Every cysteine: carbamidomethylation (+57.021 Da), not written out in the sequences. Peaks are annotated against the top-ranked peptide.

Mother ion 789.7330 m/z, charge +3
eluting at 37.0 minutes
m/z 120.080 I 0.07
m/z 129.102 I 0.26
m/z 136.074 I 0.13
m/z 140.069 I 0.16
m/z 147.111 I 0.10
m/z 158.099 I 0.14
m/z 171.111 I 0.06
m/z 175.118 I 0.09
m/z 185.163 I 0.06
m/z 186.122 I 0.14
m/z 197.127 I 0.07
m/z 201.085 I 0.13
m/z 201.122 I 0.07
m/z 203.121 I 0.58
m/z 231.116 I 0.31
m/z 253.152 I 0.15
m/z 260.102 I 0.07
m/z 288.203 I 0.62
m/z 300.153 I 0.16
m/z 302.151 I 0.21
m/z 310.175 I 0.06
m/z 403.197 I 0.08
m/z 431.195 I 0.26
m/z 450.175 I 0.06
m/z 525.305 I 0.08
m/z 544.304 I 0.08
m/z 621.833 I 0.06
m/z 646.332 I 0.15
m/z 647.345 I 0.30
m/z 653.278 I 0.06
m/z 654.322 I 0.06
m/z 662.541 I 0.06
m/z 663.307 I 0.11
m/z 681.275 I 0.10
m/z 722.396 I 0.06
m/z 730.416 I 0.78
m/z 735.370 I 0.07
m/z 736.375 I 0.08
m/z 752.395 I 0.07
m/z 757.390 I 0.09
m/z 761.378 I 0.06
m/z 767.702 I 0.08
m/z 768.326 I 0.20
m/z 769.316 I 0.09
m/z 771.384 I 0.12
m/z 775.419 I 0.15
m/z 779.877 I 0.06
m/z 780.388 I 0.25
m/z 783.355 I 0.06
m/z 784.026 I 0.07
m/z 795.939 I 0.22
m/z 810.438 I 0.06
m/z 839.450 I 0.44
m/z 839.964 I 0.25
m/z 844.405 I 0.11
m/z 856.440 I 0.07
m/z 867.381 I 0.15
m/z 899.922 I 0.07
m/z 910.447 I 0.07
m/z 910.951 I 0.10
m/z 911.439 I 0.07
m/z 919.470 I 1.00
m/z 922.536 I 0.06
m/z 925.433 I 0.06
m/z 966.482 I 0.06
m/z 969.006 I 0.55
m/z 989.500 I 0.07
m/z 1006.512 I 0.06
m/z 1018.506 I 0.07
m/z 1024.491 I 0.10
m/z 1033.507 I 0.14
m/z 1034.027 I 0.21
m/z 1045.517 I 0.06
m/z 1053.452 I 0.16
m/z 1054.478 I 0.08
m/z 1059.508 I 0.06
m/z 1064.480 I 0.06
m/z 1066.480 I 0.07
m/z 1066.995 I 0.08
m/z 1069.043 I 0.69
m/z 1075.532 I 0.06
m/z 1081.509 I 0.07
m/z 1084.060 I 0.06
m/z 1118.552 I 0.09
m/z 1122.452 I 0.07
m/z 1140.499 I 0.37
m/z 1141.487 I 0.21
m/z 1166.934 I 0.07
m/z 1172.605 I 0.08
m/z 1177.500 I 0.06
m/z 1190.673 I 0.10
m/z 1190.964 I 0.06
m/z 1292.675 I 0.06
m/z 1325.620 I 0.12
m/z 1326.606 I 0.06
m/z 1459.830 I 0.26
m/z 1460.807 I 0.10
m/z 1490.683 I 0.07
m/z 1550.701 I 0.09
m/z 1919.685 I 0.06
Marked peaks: 175.118 [y1 +R] | 288.203 [y2 +L] | 647.345 [y5 +PFD] | 1190.673 [y10] | 1459.830 [y13 +PTA] | 730.416 [y13++] | 795.939 [y14++ +M] | 839.450 [y15++ +S] | 919.470 [y16++ +C] | 969.006 [y17++ +V] | 1033.507 [y18++ +E] | 1069.043 [y19++ +A] | 231.116 [b2 +MV] | 302.151 [b3 +A] | 431.195 [b4 +E] | 1177.500 [b11] | 910.447 [y16-H2O++] | 910.951 [y16-NH3++] | 203.121 [a2] | 403.197 [a4] | 171.111 [int. VA] | 201.085 [int. AE] | 201.122 [int. TV] | 300.153 [int. VAE] | 120.080 [Imm-F]
Candidate: MVAEVCSMPTASTVKKPFDLR
Confidence in the match: secure
Lower-ranked matches: nothing close
Theoretical neutral mass: 2366.1796 Da | Error: -1.0 ppm | Backbone bonds with an ion: 11 of 20

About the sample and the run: Experimental condition: run type: standard. Ions fragmented via HCD. Material: synthetic peptides.